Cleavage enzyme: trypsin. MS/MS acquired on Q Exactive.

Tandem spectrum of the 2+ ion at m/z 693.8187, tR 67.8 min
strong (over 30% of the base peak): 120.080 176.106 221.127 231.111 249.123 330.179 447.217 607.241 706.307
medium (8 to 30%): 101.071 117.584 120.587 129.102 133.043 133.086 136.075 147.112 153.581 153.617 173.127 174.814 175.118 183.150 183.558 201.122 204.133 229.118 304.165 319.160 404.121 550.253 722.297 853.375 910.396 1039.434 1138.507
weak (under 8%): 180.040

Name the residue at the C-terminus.
That is lysine (K).

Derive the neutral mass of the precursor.
1385.623 Da. Working: subtract the proton mass 1.00728 from the m/z, then multiply by 2.

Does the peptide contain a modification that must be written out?
Affirmative: carbamidomethylation on C8.

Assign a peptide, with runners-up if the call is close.
FTVEGFVC[Carbamidomethyl]GADGK [near certain]

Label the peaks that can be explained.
{"147.11": "y1", "204.13": "y2", "319.16": "y3", "447.22": "y5", "607.24": "y6", "706.31": "y7", "853.38": "y8", "910.40": "y9", "1039.43": "y10", "1138.51": "y11", "249.12": "b2", "129.10": "y1-H2O", "231.11": "b2-H2O", "330.18": "b3-H2O", "221.13": "a2", "173.13": "int TV-CO", "201.12": "int TV", "229.12": "int VE", "304.17": "int GFV", "404.12": "int C[Carbamidomethyl]GAD", "120.08": "imm. F", "133.04": "imm. C(cam)"}

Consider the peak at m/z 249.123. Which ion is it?
The annotation at m/z 249.123 is b2, which stands for the first 2 residues (FT), charge 1+.

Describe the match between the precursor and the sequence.
Taking 693.8216 as the calculated m/z, the error equals -4.1 ppm.

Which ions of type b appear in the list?
b2.